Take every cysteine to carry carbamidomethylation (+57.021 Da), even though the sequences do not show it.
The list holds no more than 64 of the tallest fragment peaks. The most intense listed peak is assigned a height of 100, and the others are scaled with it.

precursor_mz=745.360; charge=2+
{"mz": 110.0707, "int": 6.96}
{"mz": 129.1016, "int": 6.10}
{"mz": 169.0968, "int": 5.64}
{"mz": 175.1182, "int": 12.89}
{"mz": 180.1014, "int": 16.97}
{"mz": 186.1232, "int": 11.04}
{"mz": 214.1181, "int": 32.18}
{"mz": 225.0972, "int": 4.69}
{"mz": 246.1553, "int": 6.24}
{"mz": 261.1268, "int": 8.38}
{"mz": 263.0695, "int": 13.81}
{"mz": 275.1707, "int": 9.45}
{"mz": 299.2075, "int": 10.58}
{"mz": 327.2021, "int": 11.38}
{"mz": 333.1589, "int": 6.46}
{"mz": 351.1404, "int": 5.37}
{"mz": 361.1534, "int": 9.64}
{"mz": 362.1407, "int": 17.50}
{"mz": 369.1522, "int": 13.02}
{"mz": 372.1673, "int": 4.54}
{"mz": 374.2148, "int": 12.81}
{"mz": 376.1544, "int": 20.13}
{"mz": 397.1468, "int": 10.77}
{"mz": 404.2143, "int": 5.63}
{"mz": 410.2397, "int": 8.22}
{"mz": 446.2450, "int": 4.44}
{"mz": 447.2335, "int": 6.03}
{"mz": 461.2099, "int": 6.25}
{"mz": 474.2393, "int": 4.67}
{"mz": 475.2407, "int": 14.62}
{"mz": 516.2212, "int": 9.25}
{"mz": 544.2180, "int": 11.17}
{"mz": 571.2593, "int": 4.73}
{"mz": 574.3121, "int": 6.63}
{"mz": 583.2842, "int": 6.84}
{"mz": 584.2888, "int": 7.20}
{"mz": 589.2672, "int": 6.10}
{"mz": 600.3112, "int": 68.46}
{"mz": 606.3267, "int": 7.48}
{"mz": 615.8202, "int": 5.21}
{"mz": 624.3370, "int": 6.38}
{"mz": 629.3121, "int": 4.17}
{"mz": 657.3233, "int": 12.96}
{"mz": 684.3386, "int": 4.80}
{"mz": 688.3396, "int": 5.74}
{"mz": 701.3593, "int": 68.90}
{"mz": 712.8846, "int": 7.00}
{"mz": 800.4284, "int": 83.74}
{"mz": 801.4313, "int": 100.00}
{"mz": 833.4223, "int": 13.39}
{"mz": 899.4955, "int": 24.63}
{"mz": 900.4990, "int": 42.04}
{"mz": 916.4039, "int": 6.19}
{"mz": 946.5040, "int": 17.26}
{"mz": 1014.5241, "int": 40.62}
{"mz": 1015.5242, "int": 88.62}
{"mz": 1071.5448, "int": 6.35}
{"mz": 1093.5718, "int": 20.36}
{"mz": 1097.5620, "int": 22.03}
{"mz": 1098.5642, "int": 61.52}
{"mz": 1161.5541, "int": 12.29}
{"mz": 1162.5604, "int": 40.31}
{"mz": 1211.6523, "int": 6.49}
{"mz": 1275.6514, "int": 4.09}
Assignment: GDSHFICVVAEGAK
Est. probability: 90%
Mods: only the fixed ones
Theoretical neutral mass: 1488.7031 Da
Intensity explained: 12%
Order not fixed by the main ion series: G1-S3, C7-V8, V9-A10, G12-K14
Fragment matches:
{"mz": 110.0707, "int": 6.96} [immonium H]
{"mz": 129.1016, "int": 6.10} [y(1)-H2O]
{"mz": 169.0968, "int": 5.64} [?]
{"mz": 175.1182, "int": 12.89} [?]
{"mz": 180.1014, "int": 16.97} [?]
{"mz": 186.1232, "int": 11.04} [?]
{"mz": 214.1181, "int": 32.18} [?]
{"mz": 225.0972, "int": 4.69} [?]
{"mz": 246.1553, "int": 6.24} [?]
{"mz": 261.1268, "int": 8.38} [?]
{"mz": 263.0695, "int": 13.81} [?]
{"mz": 275.1707, "int": 9.45} [y(3)]
{"mz": 299.2075, "int": 10.58} [?]
{"mz": 327.2021, "int": 11.38} [?]
{"mz": 333.1589, "int": 6.46} [?]
{"mz": 351.1404, "int": 5.37} [?]
{"mz": 361.1534, "int": 9.64} [?]
{"mz": 362.1407, "int": 17.50} [?]
{"mz": 369.1522, "int": 13.02} [a(4)]
{"mz": 372.1673, "int": 4.54} [?]
{"mz": 374.2148, "int": 12.81} [?]
{"mz": 376.1544, "int": 20.13} [?]
{"mz": 397.1468, "int": 10.77} [b(4)]
{"mz": 404.2143, "int": 5.63} [y(4)]
{"mz": 410.2397, "int": 8.22} [?]
{"mz": 446.2450, "int": 4.44} [?]
{"mz": 447.2335, "int": 6.03} [?]
{"mz": 461.2099, "int": 6.25} [?]
{"mz": 474.2393, "int": 4.67} [?]
{"mz": 475.2407, "int": 14.62} [?]
{"mz": 516.2212, "int": 9.25} [a(5)]
{"mz": 544.2180, "int": 11.17} [b(5)]
{"mz": 571.2593, "int": 4.73} [?]
{"mz": 574.3121, "int": 6.63} [y(6)]
{"mz": 583.2842, "int": 6.84} [?]
{"mz": 584.2888, "int": 7.20} [?]
{"mz": 589.2672, "int": 6.10} [?]
{"mz": 600.3112, "int": 68.46} [?]
{"mz": 606.3267, "int": 7.48} [?]
{"mz": 615.8202, "int": 5.21} [y(11)++]
{"mz": 624.3370, "int": 6.38} [?]
{"mz": 629.3121, "int": 4.17} [?]
{"mz": 657.3233, "int": 12.96} [?]
{"mz": 684.3386, "int": 4.80} [?]
{"mz": 688.3396, "int": 5.74} [?]
{"mz": 701.3593, "int": 68.90} [?]
{"mz": 712.8846, "int": 7.00} [?]
{"mz": 800.4284, "int": 83.74} [?]
{"mz": 801.4313, "int": 100.00} [?]
{"mz": 833.4223, "int": 13.39} [y(8)]
{"mz": 899.4955, "int": 24.63} [?]
{"mz": 900.4990, "int": 42.04} [?]
{"mz": 916.4039, "int": 6.19} [b(8)]
{"mz": 946.5040, "int": 17.26} [y(9)]
{"mz": 1014.5241, "int": 40.62} [?]
{"mz": 1015.5242, "int": 88.62} [?]
{"mz": 1071.5448, "int": 6.35} [?]
{"mz": 1093.5718, "int": 20.36} [y(10)]
{"mz": 1097.5620, "int": 22.03} [?]
{"mz": 1098.5642, "int": 61.52} [?]
{"mz": 1161.5541, "int": 12.29} [?]
{"mz": 1162.5604, "int": 40.31} [?]
{"mz": 1211.6523, "int": 6.49} [?]
{"mz": 1275.6514, "int": 4.09} [?]

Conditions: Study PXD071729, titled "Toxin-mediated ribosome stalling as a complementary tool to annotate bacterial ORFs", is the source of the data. Species: Mycobacterium tuberculosis H37Rv. Proteins were subjected to digestion with trypsin. Source instrument: Orbitrap Eclipse.